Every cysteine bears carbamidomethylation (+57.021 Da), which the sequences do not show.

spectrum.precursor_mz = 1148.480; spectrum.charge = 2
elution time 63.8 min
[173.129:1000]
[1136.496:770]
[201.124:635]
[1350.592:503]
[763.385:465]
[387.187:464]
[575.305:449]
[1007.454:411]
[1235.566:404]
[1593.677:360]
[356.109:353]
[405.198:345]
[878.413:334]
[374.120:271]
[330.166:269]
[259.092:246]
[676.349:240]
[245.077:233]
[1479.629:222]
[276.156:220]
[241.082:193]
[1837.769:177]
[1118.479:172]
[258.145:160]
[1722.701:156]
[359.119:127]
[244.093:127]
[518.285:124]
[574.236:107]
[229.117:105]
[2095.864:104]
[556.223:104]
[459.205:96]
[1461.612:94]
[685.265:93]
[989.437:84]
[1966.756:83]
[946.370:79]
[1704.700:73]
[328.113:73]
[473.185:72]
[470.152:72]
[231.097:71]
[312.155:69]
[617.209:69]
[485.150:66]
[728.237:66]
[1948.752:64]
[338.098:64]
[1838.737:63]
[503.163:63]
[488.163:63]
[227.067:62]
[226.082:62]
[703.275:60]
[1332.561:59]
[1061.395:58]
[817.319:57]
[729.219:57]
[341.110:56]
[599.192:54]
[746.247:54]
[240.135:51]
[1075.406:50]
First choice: TVEEDENEDVEEDSTGIEEK, 99%
PTMs: none; Elemental formula: C91H142N22O47; Monoisotopic mass: 2294.9398 Da; Intensity explained: 93%; Bond coverage: 17 of 19; From protein: Nascent polypeptide-associated complex subunit alpha (icd-2, Q86S66); Position in protein: 140-159; Species: Caenorhabditis elegans; Measured neutral mass: 2294.945 Da; Stretches of unproven order: T1-V2, E19-K20
Assigned peaks:
mz,ion
173.129,a2
201.124,b2
226.082,int EN-H2O
227.067,int ED-H2O
229.117,int VE
231.097,int EE-CO
241.082,int EE-H2O
244.093,int EN
245.077,int ED
258.145,y2-H2O
259.092,int EE
276.156,y2
312.155,b3-H2O
330.166,b3
341.110,int DEN-H2O
356.109,int EED-H2O
359.119,int DEN
374.120,int EED
387.187,y3-H2O
405.198,y3
459.205,b4
473.185,int VEED
488.163,int EDEN
503.163,int EEDE
518.285,y4
556.223,b5-H2O
574.236,b5
575.305,y5
676.349,y6
685.265,b6-H2O
703.275,b6
763.385,y7
817.319,b7
878.413,y8
946.370,b8
989.437,y9-H2O
1007.454,y9
1061.395,b9
1118.479,y10-H2O
1136.496,y10
1235.566,y11
1332.561,y12-H2O
1350.592,y12
1461.612,y13-H2O
1479.629,y13
1593.677,y14
1704.700,y15-H2O
1722.701,y15
1837.769,y16
1948.752,y17-H2O
2095.864,y18

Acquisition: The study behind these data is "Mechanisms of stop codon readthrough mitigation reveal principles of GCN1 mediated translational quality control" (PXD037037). Species in the dataset: Caenorhabditis elegans and Homo sapiens. Digestion of the proteins employed trypsin. Tandem mass spectra were obtained on Q Exactive HF by means of HCD fragmentation.